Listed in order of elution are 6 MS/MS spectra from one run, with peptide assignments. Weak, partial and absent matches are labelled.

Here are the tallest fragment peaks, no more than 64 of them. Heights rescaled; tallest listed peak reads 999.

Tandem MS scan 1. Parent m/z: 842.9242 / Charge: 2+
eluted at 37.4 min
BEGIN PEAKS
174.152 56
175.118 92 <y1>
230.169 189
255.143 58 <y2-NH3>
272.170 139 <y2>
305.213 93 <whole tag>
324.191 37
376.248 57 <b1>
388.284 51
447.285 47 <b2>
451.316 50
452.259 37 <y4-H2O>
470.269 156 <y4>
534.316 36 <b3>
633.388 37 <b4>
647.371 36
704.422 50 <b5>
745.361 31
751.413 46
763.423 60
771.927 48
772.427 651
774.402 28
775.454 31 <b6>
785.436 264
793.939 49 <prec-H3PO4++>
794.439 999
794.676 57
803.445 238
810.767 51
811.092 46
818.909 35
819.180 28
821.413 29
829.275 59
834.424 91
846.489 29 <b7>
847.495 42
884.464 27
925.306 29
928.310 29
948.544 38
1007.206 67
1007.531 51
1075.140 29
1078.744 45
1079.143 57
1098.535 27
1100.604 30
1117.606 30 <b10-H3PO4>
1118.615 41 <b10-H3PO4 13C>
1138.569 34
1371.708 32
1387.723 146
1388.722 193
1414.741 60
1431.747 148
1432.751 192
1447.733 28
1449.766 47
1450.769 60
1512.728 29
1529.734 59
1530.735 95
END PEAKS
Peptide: (tmtpro)-AASVAAATTS(ph)PTPR
Estimated probability: 0.85
Other candidates: (tmtpro)-AASVAAAT(ph)TSPTPR (prob. 0.05); (tmtpro)-AASVAAATT(ph)SPTPR (prob. 0.05)
Calculated monoisotopic mass: 1683.8518 Da; Bond coverage: 10 of 13

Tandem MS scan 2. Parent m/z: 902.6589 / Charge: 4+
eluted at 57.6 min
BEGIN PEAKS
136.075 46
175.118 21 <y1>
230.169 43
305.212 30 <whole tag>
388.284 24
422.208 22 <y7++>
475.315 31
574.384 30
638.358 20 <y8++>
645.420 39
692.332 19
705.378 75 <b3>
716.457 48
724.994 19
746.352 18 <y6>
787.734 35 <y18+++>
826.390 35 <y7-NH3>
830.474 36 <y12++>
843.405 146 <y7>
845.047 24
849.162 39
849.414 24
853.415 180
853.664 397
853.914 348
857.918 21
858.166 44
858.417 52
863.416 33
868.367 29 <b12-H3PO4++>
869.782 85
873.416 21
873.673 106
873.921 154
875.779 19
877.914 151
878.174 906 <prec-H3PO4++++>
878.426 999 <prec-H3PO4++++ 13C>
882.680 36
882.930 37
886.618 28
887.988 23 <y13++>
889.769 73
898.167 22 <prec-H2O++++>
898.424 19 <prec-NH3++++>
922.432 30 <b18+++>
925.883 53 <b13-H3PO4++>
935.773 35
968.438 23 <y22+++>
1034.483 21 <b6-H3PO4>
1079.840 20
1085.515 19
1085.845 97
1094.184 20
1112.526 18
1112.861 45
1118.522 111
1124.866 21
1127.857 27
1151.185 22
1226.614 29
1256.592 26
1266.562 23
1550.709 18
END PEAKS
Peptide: (tmtpro)-REDS(ph)MEDRGEEDDSLAIK(tmtpro)PPQQMSR
Estimated probability: 0.90
Other candidates: none found
Calculated monoisotopic mass: 3606.6941 Da; Bond coverage: 8 of 24

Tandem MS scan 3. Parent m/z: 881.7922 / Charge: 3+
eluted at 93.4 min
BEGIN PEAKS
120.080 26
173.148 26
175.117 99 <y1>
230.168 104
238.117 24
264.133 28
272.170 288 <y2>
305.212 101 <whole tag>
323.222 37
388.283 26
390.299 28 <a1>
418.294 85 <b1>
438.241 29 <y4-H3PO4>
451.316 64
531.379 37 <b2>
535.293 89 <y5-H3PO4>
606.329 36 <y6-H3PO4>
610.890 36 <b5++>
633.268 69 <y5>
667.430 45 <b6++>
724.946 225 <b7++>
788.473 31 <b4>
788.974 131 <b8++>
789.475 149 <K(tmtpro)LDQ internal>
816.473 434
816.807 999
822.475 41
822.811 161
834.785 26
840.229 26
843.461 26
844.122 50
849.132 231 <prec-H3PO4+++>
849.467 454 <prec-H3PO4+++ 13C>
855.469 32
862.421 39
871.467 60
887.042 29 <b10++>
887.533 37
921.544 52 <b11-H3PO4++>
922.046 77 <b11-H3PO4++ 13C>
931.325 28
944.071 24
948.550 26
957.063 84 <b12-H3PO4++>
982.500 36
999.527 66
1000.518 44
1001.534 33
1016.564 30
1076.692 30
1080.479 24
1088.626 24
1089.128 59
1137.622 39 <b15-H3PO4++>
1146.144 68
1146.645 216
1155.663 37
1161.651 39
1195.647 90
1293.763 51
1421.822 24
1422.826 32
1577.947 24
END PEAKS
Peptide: (tmtpro)-ILQEK(tmtpro)LDQPVS(ph)APPS(ph)PR
Estimated probability: 0.99
Other candidates: none found
Calculated monoisotopic mass: 2642.3731 Da; Bond coverage: 11 of 16

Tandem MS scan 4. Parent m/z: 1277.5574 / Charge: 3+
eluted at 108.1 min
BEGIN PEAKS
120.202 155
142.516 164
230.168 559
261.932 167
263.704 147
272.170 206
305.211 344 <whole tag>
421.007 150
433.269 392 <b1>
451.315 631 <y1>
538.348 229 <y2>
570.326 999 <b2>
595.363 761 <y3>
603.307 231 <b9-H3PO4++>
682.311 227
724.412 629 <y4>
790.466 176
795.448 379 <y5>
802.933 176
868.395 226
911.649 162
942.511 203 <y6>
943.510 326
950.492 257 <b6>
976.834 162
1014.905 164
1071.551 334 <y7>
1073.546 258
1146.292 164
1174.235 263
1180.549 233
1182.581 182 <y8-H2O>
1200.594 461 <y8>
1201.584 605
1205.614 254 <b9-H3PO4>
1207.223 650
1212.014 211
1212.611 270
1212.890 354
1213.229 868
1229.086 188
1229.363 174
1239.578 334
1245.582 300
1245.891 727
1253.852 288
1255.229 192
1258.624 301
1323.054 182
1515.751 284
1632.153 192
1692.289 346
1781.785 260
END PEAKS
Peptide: (tmtpro)-QHPPADS(ph)SVTMEDMNEYSNIEEFAEGSK(tmtpro)
Estimated probability: 0.60
Other candidates: (tmtpro)-QHPPADSS(ph)VTMEDMNEYSNIEEFAEGSK(tmtpro) (prob. 0.30)

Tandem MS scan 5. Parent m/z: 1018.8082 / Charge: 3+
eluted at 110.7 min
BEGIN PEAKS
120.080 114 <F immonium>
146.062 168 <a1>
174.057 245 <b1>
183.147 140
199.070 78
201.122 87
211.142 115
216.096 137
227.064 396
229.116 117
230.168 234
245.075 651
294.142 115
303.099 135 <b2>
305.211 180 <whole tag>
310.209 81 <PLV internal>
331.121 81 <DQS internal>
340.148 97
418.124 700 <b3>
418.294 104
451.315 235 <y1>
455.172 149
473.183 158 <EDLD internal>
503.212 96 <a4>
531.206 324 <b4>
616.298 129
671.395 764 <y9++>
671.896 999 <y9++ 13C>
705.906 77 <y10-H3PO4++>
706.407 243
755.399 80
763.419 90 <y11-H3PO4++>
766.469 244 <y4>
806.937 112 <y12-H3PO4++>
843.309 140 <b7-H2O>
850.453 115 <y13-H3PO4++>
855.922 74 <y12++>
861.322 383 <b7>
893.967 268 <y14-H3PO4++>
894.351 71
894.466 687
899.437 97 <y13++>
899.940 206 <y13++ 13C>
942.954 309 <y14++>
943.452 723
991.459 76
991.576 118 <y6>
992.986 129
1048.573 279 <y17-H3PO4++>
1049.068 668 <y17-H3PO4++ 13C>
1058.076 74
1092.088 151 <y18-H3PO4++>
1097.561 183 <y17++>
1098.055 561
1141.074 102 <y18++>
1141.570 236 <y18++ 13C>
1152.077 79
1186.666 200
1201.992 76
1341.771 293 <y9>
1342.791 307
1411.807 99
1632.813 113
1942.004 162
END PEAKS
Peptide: (ac)-MEDLDQSPLVSSSDS(ph)PPRPQPAFK(tmtpro)
Estimated probability: 0.99
Other candidates: none found
Calculated monoisotopic mass: 3053.4378 Da; Bond coverage: 13 of 23

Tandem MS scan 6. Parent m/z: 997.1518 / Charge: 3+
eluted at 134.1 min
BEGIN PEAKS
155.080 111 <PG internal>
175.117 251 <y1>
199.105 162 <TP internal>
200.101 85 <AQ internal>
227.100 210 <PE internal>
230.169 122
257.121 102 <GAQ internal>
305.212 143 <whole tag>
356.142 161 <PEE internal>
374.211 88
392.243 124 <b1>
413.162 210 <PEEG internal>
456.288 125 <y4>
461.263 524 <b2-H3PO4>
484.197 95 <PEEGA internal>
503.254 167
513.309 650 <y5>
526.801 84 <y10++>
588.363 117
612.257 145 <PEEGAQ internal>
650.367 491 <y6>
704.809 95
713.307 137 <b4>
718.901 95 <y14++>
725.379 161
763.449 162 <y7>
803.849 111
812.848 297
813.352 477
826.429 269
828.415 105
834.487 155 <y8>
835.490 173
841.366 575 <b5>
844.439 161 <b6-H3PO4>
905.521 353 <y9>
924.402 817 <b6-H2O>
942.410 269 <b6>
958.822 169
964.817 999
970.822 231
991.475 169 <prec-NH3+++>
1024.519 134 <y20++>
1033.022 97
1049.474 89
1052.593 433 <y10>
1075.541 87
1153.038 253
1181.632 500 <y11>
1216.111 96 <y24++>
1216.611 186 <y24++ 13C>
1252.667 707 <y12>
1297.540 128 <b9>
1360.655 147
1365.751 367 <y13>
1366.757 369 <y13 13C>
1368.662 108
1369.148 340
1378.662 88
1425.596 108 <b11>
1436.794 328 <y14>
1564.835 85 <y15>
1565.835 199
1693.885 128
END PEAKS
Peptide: (tmtpro)-SS(ph)PGQTPEEGAQALAEFAALHGPALR
Estimated probability: 0.99
Other candidates: none found
Calculated monoisotopic mass: 2988.4667 Da; Bond coverage: 19 of 25

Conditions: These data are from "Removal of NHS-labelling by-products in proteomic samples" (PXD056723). Organisms in this study: Homo sapiens and Bos taurus. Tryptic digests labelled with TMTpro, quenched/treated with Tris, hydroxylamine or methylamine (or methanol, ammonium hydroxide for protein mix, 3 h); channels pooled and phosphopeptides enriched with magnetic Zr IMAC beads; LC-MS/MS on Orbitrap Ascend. Sample details: strain: Expi293; material: cell line tryptic peptides; treatment: pooled quench conditions; extract: phosphopeptide enriched (Zr IMAC); pooled channels: Tris, hydroxylamine, methylamine quench. Protein cleavage by trypsin. These are HCD spectra acquired on Orbitrap Ascend.